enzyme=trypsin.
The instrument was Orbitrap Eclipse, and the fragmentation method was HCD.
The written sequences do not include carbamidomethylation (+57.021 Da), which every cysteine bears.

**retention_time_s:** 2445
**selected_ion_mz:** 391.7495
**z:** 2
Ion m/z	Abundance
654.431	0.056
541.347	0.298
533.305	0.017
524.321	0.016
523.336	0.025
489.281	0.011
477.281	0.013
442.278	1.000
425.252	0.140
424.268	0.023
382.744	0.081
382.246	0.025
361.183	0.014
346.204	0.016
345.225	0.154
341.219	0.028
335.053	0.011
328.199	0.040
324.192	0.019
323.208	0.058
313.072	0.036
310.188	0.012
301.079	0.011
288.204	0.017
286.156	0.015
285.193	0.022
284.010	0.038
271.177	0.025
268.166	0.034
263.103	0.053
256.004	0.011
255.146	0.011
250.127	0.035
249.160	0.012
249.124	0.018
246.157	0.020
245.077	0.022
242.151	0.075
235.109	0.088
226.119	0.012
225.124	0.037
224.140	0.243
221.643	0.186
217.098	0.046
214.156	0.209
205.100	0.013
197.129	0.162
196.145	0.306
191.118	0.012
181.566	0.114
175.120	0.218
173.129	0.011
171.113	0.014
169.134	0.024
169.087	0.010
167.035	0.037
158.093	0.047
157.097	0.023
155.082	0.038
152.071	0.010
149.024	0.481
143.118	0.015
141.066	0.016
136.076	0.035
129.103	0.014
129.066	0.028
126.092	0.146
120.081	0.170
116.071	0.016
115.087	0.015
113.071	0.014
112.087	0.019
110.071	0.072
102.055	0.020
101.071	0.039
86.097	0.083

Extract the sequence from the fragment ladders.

From precursor m/z 391.7495 and charge 2+, the neutral mass comes to 781.484 Da.

From the C-terminus, the y series, with water plus one proton (19.018) as its origin:
y1 175.120: +156.102 = R
y2 288.204: +113.084 = L/I
y3 345.225: +57.021 = G
y4 442.278: +97.053 = P
y5 541.347: +99.069 = V
y6 654.431: +113.084 = L/I
What is left from the last y ion to MH+: 128.06 = Q

Stepping through the b ions from the N-terminus, beginning from a proton (1.007):
b2 242.151: +241.144 = maybe L/I + Q; order not shown
b3 341.219: +99.068 = V

The matching sequence is QLVPGLR, which has a calculated mass of 781.481 Da. Caveat: nothing in these steps tells L from I.

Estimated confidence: almost certain
Peaks accounted for: y1 (175.120) | y2 (288.204) | y3 (345.225) | y4 (442.278) | y4++ (221.643) | y5 (541.347) | y5++ (271.177) | y6 (654.431) | b2 (242.151) | b3 (341.219) | y1-NH3 (158.093) | y3-NH3 (328.199) | y4-H2O (424.268) | y4-NH3 (425.252) | y5-NH3 (524.321) | b2-H2O (224.140) | b2-NH3 (225.124) | b3-H2O (323.208) | b3-NH3 (324.192) | b5-H2O (477.281) | a1 (101.071) | a2 (214.156) | precursor-H2O++ (382.744) | internal-GL-CO (143.118) | internal-PG (155.082) | internal-VP-CO (169.134) | internal-GL (171.113) | internal-VP (197.129) | internal-PGL (268.166) | imm(L/I) (86.097) | imm(R-NH3) (112.087)